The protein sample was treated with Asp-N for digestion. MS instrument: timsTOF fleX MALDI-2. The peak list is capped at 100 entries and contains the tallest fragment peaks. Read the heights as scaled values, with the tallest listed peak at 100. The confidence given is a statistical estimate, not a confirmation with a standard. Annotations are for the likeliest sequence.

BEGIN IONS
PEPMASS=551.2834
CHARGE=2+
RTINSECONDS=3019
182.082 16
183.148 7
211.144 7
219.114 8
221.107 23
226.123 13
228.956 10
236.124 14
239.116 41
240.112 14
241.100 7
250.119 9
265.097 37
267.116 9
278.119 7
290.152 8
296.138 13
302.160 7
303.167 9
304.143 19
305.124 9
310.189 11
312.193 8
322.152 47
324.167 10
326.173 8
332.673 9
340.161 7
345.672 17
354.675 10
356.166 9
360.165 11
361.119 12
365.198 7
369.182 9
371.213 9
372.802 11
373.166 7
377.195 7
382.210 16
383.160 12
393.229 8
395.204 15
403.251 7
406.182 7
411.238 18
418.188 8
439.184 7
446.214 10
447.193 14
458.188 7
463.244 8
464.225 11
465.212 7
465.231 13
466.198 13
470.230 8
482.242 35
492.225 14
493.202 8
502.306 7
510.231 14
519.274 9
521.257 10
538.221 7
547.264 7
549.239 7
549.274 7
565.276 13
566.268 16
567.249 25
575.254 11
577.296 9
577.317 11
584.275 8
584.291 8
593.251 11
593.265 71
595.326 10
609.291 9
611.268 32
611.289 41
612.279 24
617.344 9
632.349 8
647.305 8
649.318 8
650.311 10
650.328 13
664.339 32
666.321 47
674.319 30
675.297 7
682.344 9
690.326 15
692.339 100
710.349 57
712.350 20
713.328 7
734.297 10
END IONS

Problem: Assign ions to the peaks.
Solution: 182.082 [y1]; 365.198 [y6++]; 373.166 [b4]; 510.231 [b5]; 611.268 [b6]; 710.349 [b7]; 492.225 [b5-H2O]; 593.265 [b6-H2O]; 692.339 [b7-H2O]; 395.204 [b8-H2O++]; 322.152 [internal-THT-H2O]; 340.161 [internal-THT]

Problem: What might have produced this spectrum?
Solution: {"DGVTHTVPIY": "almost certain"}

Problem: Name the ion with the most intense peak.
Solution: The peak at m/z 692.339 is b7-H2O: the first 7 residues (DGVTHTV), charge 1+ after loss of water.

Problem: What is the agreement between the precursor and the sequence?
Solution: The m/z calculates to 551.2824, so the error is +1.8 ppm.